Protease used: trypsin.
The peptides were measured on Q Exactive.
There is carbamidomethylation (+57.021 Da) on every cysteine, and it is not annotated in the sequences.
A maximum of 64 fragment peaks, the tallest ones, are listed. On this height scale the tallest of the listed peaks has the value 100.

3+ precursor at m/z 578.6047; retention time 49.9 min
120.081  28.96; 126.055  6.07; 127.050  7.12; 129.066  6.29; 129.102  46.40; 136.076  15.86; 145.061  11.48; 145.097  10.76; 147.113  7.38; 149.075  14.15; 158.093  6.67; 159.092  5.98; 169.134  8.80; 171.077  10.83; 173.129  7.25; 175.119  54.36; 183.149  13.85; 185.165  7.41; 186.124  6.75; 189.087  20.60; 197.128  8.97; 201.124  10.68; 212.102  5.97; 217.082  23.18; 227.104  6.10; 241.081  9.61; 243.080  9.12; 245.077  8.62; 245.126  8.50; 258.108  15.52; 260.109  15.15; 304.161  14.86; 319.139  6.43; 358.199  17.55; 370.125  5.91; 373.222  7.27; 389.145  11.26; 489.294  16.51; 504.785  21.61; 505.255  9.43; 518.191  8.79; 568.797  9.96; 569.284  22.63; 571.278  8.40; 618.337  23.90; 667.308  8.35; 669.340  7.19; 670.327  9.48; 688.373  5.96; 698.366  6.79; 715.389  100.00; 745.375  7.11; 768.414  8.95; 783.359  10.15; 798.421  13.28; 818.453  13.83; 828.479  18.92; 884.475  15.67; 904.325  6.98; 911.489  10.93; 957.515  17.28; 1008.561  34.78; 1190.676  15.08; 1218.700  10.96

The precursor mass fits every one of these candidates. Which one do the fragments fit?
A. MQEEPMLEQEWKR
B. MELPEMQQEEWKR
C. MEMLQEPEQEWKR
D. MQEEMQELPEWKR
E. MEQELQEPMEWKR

D fits best.

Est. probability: 99%
Identified fragments: 158.093 is y1-NH3 | 159.092 is imm. W | 175.119 is y1 | 243.080 is b2-NH3 | 260.109 is b2 | 358.199 is y5++ | 389.145 is b3 | 489.294 is y3 | 518.191 is b4 | 618.337 is y4 | 698.366 is y5-NH3 | 715.389 is y5 | 828.479 is y6 | 957.515 is y7